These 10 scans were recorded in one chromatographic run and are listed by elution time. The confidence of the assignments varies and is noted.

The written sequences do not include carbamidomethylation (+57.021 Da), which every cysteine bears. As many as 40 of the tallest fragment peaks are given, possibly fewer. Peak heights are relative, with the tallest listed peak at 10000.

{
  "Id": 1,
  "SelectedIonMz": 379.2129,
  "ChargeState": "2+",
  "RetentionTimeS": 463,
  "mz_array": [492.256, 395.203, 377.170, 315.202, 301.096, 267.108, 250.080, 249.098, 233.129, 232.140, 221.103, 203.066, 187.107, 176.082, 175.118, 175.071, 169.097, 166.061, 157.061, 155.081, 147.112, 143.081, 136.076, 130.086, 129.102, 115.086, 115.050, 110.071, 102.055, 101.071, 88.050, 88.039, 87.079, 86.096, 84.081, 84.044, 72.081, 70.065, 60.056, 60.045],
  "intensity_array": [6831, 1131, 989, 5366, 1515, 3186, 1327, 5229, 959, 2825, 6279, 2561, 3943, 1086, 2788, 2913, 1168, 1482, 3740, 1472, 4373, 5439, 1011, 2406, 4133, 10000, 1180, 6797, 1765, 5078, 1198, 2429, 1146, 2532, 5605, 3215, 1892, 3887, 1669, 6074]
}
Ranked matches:
1. AAATQPAK	very likely
Labelled peaks: 115.086 a_2, 84.081 immonium K-NH3, 143.081 b_2, 315.202 y_3, 101.071 immonium Q, 147.112 y_1, 129.102 y_1-H2O, 70.065 immonium P, 84.044 immonium Q-NH3, 130.086 y_1-NH3

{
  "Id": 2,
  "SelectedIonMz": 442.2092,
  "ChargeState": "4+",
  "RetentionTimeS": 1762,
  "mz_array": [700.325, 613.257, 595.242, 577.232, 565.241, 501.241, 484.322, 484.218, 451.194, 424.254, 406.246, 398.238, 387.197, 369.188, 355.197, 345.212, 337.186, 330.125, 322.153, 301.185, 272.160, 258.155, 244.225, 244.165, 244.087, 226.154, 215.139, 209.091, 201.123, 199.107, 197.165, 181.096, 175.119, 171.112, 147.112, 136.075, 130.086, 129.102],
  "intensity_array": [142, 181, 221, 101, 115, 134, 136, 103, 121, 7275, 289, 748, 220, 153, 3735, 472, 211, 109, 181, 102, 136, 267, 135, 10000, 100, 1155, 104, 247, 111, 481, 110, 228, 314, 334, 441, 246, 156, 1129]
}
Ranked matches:
1. KIEEVRDAMENEM[Oxidation]R	likely
Labelled peaks: 175.119 y_1, 258.155 y_2-CH4SO, 387.197 y_3-CH4SO, 322.153 y_2, 501.241 y_4-CH4SO, 451.194 y_3, 565.241 y_4

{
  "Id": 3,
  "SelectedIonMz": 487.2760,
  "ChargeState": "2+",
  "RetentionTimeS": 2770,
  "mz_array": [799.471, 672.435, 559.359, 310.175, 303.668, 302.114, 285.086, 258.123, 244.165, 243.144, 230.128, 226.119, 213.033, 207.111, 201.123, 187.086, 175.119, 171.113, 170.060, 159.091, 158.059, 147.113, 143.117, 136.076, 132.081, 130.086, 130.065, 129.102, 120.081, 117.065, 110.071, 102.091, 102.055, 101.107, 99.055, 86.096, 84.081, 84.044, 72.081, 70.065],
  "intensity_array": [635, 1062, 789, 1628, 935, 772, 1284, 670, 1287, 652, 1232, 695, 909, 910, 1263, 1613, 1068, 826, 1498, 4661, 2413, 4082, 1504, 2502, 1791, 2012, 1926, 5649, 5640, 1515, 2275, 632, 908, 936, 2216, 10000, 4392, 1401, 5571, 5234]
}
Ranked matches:
1. WDLGLNKK	very likely
Labelled peaks: 86.096 immonium L/I, 129.102 y_1-H2O, 159.091 immonium W, 84.081 immonium K-NH3, 147.113 y_1, 130.086 y_1-NH3, 672.435 y_6, 101.107 immonium K, 559.359 y_5, 302.114 b_2

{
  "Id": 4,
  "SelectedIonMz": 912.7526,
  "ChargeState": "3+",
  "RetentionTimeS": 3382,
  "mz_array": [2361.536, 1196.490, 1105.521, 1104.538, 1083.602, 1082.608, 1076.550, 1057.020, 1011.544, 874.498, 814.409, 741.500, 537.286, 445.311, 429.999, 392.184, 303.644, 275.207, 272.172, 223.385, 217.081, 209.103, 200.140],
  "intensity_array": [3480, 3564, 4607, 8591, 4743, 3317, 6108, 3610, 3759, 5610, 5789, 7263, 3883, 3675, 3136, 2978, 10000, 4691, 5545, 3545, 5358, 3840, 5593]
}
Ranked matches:
1. SEMEM[Oxidation]AHLYSLCDAAHAQTEVAKK	toss-up
2. SEM[Oxidation]EMAHLYSLCDAAHAQTEVAKK	long shot
The peaks do not settle the modification site.
Labelled peaks (top candidate): 874.498 y_8, 217.081 b_2, 275.207 y_2, 1011.544 y_9, 445.311 y_4, 1057.020 y_19++

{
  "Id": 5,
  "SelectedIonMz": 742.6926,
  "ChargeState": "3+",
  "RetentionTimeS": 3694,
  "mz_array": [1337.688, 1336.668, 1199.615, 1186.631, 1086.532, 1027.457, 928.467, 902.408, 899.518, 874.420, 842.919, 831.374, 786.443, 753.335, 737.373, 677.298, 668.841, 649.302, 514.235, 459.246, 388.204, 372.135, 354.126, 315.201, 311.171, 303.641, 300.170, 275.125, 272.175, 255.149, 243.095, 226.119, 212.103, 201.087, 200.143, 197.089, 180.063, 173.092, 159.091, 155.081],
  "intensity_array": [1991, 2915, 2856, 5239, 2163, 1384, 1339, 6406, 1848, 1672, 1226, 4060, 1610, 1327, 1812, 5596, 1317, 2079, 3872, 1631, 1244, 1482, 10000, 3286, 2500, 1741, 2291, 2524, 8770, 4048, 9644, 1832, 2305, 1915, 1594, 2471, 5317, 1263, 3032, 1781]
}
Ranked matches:
1. MRLESLCHLCLACLFFR	toss-up
Labelled peaks: 1336.668 y_10, 1199.615 y_9, 1086.532 y_8, 668.841 y_10++

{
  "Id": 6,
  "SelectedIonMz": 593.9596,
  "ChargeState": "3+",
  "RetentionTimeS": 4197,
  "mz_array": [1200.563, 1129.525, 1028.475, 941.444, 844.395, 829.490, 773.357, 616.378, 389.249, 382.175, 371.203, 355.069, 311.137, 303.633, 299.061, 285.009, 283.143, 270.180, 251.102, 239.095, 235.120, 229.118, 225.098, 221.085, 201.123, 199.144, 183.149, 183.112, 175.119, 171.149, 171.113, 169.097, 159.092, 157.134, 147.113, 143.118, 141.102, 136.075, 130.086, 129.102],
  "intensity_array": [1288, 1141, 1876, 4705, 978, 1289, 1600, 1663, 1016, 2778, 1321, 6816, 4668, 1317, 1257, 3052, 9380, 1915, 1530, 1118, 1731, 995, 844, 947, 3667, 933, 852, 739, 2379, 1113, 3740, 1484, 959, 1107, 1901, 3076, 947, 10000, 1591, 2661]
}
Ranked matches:
1. FYAVVATSPASWESHK	near certain
Labelled peaks: 136.075 immonium Y, 283.143 a_2, 941.444 y_8, 311.137 b_2, 171.113 int AV, 143.118 int AV-CO, 382.175 b_3, 129.102 y_1-H2O, 270.180 int AVV, 147.113 y_1, 1028.475 y_9, 773.357 y_6, 130.086 y_1-NH3, 169.097 int PA, 371.203 y_3, 1200.563 y_11, 1129.525 y_10, 171.149 int VV-CO, 844.395 y_7, 159.092 immonium W, 141.102 int PA-CO, 199.144 int VV, 225.098 int SH

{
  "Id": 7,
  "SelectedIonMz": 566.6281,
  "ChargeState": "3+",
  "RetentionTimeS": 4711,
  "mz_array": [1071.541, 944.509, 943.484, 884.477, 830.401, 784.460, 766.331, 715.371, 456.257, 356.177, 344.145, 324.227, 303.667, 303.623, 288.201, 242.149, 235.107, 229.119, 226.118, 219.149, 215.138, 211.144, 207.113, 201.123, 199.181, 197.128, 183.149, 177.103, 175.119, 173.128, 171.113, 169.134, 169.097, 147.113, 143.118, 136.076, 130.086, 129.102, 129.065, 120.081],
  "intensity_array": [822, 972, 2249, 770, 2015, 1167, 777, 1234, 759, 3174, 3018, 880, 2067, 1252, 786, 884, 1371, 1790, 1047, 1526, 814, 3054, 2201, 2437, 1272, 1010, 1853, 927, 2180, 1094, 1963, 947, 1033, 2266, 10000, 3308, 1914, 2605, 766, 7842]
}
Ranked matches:
1. GILDDLQLDSTAHTAK	very likely
Labelled peaks: 143.118 a_2, 344.145 int LDD, 129.102 y_1-H2O, 201.123 y_2-NH3, 147.113 y_1, 943.484 y_9, 830.401 y_8, 171.113 b_2, 130.086 y_1-NH3, 715.371 y_7, 1071.541 y_10, 456.257 y_4

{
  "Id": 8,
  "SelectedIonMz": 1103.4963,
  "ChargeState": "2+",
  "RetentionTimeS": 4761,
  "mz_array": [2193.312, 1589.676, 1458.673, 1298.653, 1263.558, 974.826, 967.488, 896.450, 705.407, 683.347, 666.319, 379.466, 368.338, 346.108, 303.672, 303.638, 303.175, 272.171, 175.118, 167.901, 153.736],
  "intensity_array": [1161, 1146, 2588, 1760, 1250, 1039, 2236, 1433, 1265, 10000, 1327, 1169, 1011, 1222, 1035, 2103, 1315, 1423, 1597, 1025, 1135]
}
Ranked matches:
1. EM[Oxidation]SADVVCMSLANVPPGEQR	very likely
Labelled peaks: 683.347 y_6, 1458.673 y_13, 967.488 y_9, 1298.653 y_12, 175.118 y_1, 896.450 y_8, 666.319 y_6-NH3, 303.175 y_2, 346.108 b_3-H2O

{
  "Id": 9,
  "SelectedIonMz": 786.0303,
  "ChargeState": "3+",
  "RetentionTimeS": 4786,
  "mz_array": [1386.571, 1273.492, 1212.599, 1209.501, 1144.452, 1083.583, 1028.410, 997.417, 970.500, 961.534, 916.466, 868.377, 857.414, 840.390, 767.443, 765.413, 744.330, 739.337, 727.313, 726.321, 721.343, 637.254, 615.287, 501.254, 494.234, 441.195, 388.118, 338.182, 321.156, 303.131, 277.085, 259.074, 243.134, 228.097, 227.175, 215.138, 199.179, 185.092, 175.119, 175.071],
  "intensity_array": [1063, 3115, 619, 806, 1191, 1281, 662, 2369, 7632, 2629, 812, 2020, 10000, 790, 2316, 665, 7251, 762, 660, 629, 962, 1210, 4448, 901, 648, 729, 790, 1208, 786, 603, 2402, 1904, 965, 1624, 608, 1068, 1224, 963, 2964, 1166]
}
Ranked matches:
1. SSAGIDHAEEM[Oxidation]ELLLENYYR	near certain
Labelled peaks: 857.414 y_6, 970.500 y_7, 744.330 y_5, 615.287 y_4, 1273.492 b_12, 175.119 y_1, 277.085 int EM[Oxidation], 997.417 b_10, 868.377 b_9, 259.074 int EM[Oxidation]-H2O, 228.097 b_3-H2O, 1083.583 y_8, 199.179 int LL-CO, 637.254 b_12++, 338.182 y_2, 1144.452 b_11, 175.071 b_2, 215.138 int EL-CO, 1386.571 b_13, 243.134 int EL, 1209.501 b_12-CH4SO, 840.390 y_6-NH3, 321.156 y_2-NH3, 739.337 b_8, 727.313 y_5-NH3, 726.321 y_5-H2O, 227.175 int LL, 303.131 b_4

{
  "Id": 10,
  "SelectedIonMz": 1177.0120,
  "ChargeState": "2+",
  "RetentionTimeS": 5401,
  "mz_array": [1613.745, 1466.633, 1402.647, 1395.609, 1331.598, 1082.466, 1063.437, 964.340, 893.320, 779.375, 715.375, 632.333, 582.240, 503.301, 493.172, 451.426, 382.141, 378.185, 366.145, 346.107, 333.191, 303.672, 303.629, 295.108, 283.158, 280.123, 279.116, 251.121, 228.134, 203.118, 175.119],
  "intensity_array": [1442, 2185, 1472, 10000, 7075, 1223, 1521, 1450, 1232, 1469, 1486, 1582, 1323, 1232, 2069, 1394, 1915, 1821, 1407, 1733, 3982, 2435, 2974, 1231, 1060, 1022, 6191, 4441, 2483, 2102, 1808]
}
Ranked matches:
1. FMVQSM[Oxidation]FAPTDTSDM[Oxidation]EAVWK	near certain
Labelled peaks: 1395.609 y_12, 279.116 b_2, 251.121 a_2, 333.191 y_2, 228.134 int VQ, 1466.633 y_13, 382.141 int SM[Oxidation]F, 378.185 b_3, 632.333 y_5, 715.375 y_6-CH4SO, 1402.647 y_13-CH4SO, 779.375 y_6, 1613.745 y_14, 366.145 int M[Oxidation]FA, 503.301 y_4, 295.108 int M[Oxidation]F, 1082.466 y_9

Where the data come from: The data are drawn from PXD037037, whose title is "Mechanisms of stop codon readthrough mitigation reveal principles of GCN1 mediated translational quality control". The study's record names Caenorhabditis elegans and Homo sapiens. Enzyme: trypsin. Precursors were fragmented using HCD; instrument: Q Exactive HF.